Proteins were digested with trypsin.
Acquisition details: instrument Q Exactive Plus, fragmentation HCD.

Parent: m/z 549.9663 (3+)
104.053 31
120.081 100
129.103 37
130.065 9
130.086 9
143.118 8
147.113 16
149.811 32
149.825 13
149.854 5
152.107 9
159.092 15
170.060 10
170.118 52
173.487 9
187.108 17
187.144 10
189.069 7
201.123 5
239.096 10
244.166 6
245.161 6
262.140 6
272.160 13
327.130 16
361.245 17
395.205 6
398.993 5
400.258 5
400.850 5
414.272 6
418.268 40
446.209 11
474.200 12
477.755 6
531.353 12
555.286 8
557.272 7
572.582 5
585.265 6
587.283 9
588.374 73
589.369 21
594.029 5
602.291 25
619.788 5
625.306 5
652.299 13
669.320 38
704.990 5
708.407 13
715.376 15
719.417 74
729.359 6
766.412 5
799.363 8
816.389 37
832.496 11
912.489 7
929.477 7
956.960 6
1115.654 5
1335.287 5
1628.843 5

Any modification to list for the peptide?
Yes. Reportable: hydroxyisobutyrylation on K13.

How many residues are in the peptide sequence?
Residues: 14.

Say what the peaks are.
147.113  y1 +K
361.245  y2 +K[hydroxyisobutyryl]
418.268  y3 +G
531.353  y4 +L
588.374  y5 +G
719.417  y6 +M
832.496  y7 +L
555.286  b5
669.320  b6 +N
816.389  b7 +F
929.477  b8 +L
129.103  y1-H2O
130.086  y1-NH3
400.258  y3-H2O
201.123  y3-NH3^2
652.299  b6-NH3
799.363  b7-NH3
187.108  a2
189.069  int MG
244.166  int GK[hydroxyisobutyryl]-CO
272.160  int GK[hydroxyisobutyryl]
327.130  int PDN
474.200  int PDNF
587.283  int PDNFL
104.053  immonium M
120.081  immonium F

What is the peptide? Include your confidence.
{"DVKPDNFLMGLGK[hydroxyisobutyryl]K": "fairly high"}

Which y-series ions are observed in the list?
y1, y2, y3, y4, y5, y6 and y7.

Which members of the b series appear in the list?
b5, b6, b7 and b8.

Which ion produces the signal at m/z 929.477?
m/z 929.477 is identified as b8, representing the first 8 residues (DVKPDNFL), charge 1+.

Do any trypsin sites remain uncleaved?
None were missed.